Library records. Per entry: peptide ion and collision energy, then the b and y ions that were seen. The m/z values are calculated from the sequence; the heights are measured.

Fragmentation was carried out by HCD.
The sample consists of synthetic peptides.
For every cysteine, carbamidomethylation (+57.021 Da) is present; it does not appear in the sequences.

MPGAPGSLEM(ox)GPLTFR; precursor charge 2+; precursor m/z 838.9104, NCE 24
<peaks>
175.119 3 y1
229.101 4 b2
286.122 8 b3
322.187 4 y2
357.159 54 b4
454.212 3 b5
598.265 2 b7
633.372 2 y5
660.834 100 y12^2
690.393 4 y6
696.353 11 y13^2
711.349 3 b8
724.864 6 y14^2
773.390 49 y15^2
837.429 6 y7
840.392 2 b9
966.471 6 y8
987.427 3 b10
1044.449 2 b11
1079.555 4 y9
1166.587 3 y10
1223.609 6 y11
1254.586 2 b13
1320.662 82 y12
1448.720 10 y14
1545.773 2 y15
</peaks>

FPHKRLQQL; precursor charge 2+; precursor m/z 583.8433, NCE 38
<peaks>
132.102 7 y1
245.128 11 b2
260.160 10 y2
382.187 13 b3
388.219 10 y3
461.783 100 y7^2
510.309 46 y8^2
518.296 11 b8^2
657.404 40 y5
785.499 87 y6
922.558 97 y7
1019.611 11 y8
</peaks>

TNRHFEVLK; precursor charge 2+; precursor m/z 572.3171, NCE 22
<peaks>
147.113 49 y1
260.197 28 y2
359.265 27 y3
372.199 10 b3
393.188 14 b6^2
442.722 64 b7^2
499.264 100 b8^2
509.258 9 b4
656.326 8 b5
772.435 12 y6
785.369 28 b6
884.437 57 b7
997.521 62 b8
</peaks>